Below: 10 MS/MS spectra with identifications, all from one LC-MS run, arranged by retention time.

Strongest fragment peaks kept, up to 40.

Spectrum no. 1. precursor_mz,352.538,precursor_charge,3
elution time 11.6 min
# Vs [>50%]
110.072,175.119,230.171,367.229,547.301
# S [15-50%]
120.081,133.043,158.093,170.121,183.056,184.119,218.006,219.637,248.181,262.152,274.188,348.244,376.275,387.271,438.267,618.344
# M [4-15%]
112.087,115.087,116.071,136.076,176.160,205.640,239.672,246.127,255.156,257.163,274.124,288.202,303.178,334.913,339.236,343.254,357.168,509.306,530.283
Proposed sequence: [TMT6plex]-HAAC[Carbamidomethyl]LVR
Certainty: 0.99
Also possible: none found
Matched intensity: 67%
Bonds covered: 6 of 6
Peak labels:
- 175.119: y_1
- 367.229: b_1
- 110.072: imm H
- 230.171: intact tag
- 547.301: y_4
- 184.119: b_1++
- 438.267: b_2
- 387.271: y_3
- 133.043: imm C(cam)
- 274.188: y_2
- 219.637: b_2++
- 158.093: y_1-NH3
- 618.344: y_5
- 112.087: imm R-NH3
- 509.306: b_3
- 339.236: a_1
- 257.163: y_2-NH3
- 246.127: internal C[Carbamidomethyl]L-CO
- 255.156: b_3++
- 274.124: internal C[Carbamidomethyl]L

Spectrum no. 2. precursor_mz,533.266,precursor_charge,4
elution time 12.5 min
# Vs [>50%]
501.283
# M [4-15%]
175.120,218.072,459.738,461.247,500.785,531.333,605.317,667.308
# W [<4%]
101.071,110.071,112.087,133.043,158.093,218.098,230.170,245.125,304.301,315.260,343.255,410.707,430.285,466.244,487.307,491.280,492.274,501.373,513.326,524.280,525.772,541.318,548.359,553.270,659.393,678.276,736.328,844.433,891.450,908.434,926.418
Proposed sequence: [TMT6plex]-LSTQPSHSHC[Carbamidomethyl]VNNTYR
Certainty: 0.99
Also possible: none found
Matched intensity: 23%
Bonds covered: 8 of 15
Peak labels:
- 175.120: y_1
- 667.308: y_5
- 531.333: b_3
- 101.071: imm Q
- 736.328: y_12++
- 110.071: imm H
- 343.255: b_1
- 513.326: b_3-H2O
- 659.393: b_4
- 133.043: imm C(cam)
- 230.170: intact tag
- 525.772: b_8-NH3++
- 430.285: b_2
- 112.087: imm R-NH3
- 553.270: y_4
- 315.260: a_1
- 926.418: y_7
- 158.093: y_1-NH3

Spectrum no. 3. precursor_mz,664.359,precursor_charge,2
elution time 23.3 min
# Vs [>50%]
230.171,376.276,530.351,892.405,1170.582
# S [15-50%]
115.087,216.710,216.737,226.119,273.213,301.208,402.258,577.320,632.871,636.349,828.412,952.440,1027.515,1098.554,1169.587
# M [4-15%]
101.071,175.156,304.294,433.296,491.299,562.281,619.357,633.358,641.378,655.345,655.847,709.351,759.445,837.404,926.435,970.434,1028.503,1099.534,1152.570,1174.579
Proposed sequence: [TMT6plex]-ATC[Carbamidomethyl]FQDK[TMT6plex]
Certainty: 0.99
Also possible: none found
Matched intensity: 42%
Bonds covered: 6 of 6
Peak labels:
- 230.171: intact tag
- 376.276: y_1
- 952.440: b_6
- 301.208: b_1
- 1027.515: y_6
- 273.213: a_1
- 402.258: b_2
- 655.847: parent-NH3++
- 619.357: y_3
- 655.345: parent-H2O++
- 491.299: y_2
- 562.281: b_3
- 837.404: b_5
- 709.351: b_4
- 101.071: imm Q

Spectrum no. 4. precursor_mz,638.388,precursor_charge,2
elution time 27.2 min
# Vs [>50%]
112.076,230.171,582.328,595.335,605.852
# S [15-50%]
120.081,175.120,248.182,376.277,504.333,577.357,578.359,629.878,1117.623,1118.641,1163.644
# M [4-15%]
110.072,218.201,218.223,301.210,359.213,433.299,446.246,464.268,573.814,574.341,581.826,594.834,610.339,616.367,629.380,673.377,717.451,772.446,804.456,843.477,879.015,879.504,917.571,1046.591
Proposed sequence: [TMT6plex]-ESLNVAGK[TMT6plex]
Certainty: 0.99
Also possible: none found
Matched intensity: 28%
Bonds covered: 7 of 7
Peak labels:
- 230.171: intact tag
- 376.277: y_1
- 629.878: parent-NH3++
- 504.333: y_3
- 433.299: y_2
- 772.446: b_5
- 359.213: b_1
- 673.377: b_4
- 629.380: parent-H2O++
- 717.451: y_5
- 446.246: b_2
- 917.571: y_7
- 843.477: b_6

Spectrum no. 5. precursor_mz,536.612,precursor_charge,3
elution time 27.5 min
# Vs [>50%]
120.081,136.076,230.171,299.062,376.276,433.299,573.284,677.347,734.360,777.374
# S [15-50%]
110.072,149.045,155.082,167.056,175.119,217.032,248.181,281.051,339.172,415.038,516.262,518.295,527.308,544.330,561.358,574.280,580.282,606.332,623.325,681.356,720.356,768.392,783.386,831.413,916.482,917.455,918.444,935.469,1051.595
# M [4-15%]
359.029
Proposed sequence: [TMT6plex]-TTSSAYSYTLER
Certainty: 0.90
Also possible: none found
Matched intensity: 19%
Bonds covered: 5 of 11
Peak labels:
- 136.076: imm Y
- 230.171: intact tag
- 175.119: y_1
- 518.295: y_4
- 606.332: b_4
- 768.392: y_6
- 681.356: y_5

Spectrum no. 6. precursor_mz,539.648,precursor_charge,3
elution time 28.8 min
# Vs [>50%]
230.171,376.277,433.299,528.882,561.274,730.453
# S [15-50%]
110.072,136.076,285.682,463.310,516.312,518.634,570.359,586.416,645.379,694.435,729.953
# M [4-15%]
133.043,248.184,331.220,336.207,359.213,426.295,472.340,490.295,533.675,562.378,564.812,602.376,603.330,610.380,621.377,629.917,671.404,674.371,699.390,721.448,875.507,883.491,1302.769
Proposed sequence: [TMT6plex]-LASSGPPSEVSK[TMT6plex]
Certainty: 0.90
Also possible: none found
Matched intensity: 21%
Bonds covered: 5 of 11
Peak labels:
- 230.171: intact tag
- 376.277: y_1
- 645.379: b_5
- 463.310: y_2
- 875.507: y_6
- 562.378: y_3

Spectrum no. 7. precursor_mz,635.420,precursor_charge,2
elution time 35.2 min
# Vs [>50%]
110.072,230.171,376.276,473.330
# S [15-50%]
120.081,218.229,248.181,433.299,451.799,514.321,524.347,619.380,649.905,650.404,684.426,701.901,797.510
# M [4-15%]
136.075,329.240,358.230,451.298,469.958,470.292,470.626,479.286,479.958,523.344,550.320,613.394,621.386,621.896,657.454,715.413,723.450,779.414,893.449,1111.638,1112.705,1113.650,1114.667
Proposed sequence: [TMT6plex]-QGVVALPK[TMT6plex]
Certainty: 0.95
Also possible: none found
Matched intensity: 34%
Bonds covered: 6 of 7
Peak labels:
- 230.171: intact tag
- 376.276: y_1
- 473.330: y_2
- 797.510: b_6
- 684.426: b_5
- 514.321: b_3
- 657.454: y_4
- 358.230: b_1
- 613.394: b_4

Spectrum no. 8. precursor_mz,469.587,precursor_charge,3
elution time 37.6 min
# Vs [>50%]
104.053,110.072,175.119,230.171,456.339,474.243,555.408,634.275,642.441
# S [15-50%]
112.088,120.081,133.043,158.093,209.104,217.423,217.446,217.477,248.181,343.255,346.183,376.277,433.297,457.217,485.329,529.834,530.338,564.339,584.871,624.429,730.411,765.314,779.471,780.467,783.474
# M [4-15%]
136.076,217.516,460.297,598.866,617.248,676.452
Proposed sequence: [TMT6plex]-LLVSMC[Carbamidomethyl]QGNR
Certainty: 0.99
Also possible: none found
Matched intensity: 58%
Bonds covered: 8 of 9
Peak labels:
- 642.441: b_4
- 175.119: y_1
- 456.339: b_2
- 634.275: y_5
- 104.053: imm M
- 555.408: b_3
- 474.243: y_4
- 230.171: intact tag
- 346.183: y_3
- 343.255: b_1
- 624.429: b_4-H2O
- 133.043: imm C(cam)
- 457.217: y_4-NH3
- 158.093: y_1-NH3
- 765.314: y_6
- 112.088: imm R-NH3
- 617.248: y_5-NH3

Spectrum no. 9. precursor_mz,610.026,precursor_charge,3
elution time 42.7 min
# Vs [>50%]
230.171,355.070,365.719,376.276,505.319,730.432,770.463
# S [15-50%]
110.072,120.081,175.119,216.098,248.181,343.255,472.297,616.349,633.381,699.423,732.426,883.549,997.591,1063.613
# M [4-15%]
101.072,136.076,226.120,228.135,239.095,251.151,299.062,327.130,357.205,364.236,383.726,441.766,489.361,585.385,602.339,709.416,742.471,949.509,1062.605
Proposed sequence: [TMT6plex]-LELGGALNTPQEK[TMT6plex]
Certainty: 0.99
Also possible: none found
Matched intensity: 67%
Bonds covered: 11 of 12
Peak labels:
- 730.432: y_4
- 770.463: b_6
- 376.276: y_1
- 505.319: y_2
- 230.171: intact tag
- 365.719: y_4++
- 883.549: b_7
- 699.423: b_5
- 633.381: y_3
- 997.591: b_8
- 216.098: internal NT
- 472.297: b_2
- 343.255: b_1
- 616.349: y_3-NH3
- 742.471: a_6
- 101.072: imm Q
- 226.120: internal PQ
- 228.135: internal LN
- 357.205: y_4-NH3++
- 585.385: b_3

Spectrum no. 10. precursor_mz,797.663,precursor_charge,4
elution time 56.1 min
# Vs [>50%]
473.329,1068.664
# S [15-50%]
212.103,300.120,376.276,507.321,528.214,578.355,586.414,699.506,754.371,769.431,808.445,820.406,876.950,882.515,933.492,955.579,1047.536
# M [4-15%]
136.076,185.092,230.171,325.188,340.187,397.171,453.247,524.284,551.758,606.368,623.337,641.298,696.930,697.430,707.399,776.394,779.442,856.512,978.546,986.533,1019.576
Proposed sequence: [TMT6plex]-VYM[Oxidation]DYNATTPLEPEVIQAVTEAMK[TMT6plex]
Certainty: 0.90
Also possible: none found
Matched intensity: 19%
Bonds covered: 7 of 23
Peak labels:
- 376.276: y_1
- 808.445: y_5
- 578.355: y_3
- 507.321: y_2
- 754.371: b_4
- 136.076: imm Y
- 707.399: y_4
- 230.171: intact tag
- 978.546: y_7

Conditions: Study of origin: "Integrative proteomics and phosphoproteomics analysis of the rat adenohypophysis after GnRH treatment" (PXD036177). This sample is of Rattus norvegicus origin. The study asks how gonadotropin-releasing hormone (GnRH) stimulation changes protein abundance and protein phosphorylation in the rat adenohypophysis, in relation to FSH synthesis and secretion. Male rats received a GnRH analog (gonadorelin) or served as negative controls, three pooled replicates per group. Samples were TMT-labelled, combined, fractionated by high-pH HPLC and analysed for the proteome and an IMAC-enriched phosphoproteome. Sample details: material: adenohypophysis; multiplexed conditions: negative control and GnRH (gonadorelin) treated. Proteins were subjected to digestion with trypsin. MS2 spectra: HCD, acquired on Q Exactive HF.